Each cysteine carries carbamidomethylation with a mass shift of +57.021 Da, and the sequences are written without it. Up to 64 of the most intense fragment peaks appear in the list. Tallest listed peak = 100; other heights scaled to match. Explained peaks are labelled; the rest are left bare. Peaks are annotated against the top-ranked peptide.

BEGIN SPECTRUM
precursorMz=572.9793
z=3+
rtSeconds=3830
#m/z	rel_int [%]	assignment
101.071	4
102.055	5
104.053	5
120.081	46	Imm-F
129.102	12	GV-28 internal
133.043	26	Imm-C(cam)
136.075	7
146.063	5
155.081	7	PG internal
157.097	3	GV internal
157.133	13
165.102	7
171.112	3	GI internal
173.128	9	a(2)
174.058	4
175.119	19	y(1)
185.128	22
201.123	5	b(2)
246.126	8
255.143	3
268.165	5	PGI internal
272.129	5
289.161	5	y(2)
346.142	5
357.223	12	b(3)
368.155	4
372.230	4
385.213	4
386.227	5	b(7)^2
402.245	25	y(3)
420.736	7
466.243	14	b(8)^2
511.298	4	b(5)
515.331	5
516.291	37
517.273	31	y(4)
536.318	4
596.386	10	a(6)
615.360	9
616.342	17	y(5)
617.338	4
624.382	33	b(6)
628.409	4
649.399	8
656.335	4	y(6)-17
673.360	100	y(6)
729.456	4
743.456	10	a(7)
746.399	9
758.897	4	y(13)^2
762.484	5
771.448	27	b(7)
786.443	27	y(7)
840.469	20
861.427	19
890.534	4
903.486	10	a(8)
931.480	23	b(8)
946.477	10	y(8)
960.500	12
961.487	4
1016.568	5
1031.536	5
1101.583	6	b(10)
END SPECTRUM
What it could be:
1. SIRPGIFCIGVDLNR | 99%
Modifications: only the fixed ones
Calculated monoisotopic mass: 1715.9141 Da
Matched intensity: 65%
Protein: Carboxypeptidase A5 (CPA5, Q8WXQ8)
Residues: 258-272
Species: Homo sapiens

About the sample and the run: The sample derives from Homo sapiens. Recorded for this sample: material: ejaculated spermatozoa. The digestion used trypsin. Ion dissociation was performed by HCD.